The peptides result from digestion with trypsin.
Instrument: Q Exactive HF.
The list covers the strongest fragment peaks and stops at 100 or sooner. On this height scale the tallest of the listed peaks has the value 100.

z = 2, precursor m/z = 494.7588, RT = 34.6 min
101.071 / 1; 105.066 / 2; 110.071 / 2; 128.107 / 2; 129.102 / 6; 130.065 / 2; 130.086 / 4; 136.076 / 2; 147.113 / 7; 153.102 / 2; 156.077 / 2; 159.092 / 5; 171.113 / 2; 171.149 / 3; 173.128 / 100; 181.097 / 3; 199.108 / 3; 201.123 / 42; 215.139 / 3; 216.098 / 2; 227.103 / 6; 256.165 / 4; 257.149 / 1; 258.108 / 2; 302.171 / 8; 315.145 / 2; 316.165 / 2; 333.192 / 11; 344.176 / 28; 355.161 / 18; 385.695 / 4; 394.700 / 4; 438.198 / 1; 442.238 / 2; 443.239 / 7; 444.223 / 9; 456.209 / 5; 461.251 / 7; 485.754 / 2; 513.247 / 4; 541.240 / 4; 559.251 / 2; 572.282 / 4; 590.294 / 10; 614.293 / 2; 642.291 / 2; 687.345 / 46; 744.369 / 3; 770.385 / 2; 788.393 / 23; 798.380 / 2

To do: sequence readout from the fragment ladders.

The precursor has m/z 494.7588 and charge 2+, which gives a neutral mass of 987.503 Da.

y series, read from the C-terminus, beginning at water plus a proton (19.018):
y1 147.113: +128.095 = K
y2 333.192: +186.079 = W
y3 461.251: +128.059 = Q
y4 590.294: +129.043 = E
y5 687.345: +97.051 = P
y6 788.393: +101.048 = T
Between the last y ion and the whole peptide (MH+): 200.12 = a gap that could be L/I + S, or T + V

From the N-terminus, the b series, with one proton (1.007) as its origin:
b2 201.123: +200.116 = a gap that could be L/I + S, or T + V
b3 302.171: +101.048 = T

What the steps support is [200.116 Da]TPEQWK; they leave the rest open.

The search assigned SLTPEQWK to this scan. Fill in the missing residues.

SL accounts for the 200.116 gap (calc. 200.116).
Its calculated mass is 987.503 Da, and the precursor gives 987.503.

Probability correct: 99%
Peak assignments: imm Q 101.07, y1-H2O+ 129.10, y1-NH3+ 130.09, y1+ 147.11, imm W 159.09, int TP-CO 171.11, a2+ 173.13, int TP-H2O 181.10, int TP 199.11, b2+ 201.12, int LT 215.14, int PE 227.10, int EQ 258.11, b3+ 302.17, int QW 315.15, y2-NH3+ 316.17, y2+ 333.19, y5++ 344.18, int PEQ 355.16, y6-H2O++ 385.70, y6++ 394.70, y7-H2O++ 442.24, y3-H2O+ 443.24, y3-NH3+ 444.22, int TPEQ 456.21, y3+ 461.25, parent-H2O++ 485.75, int PEQW 541.24, y4-H2O+ 572.28, y4+ 590.29, y5+ 687.35, y6-H2O+ 770.39, y6+ 788.39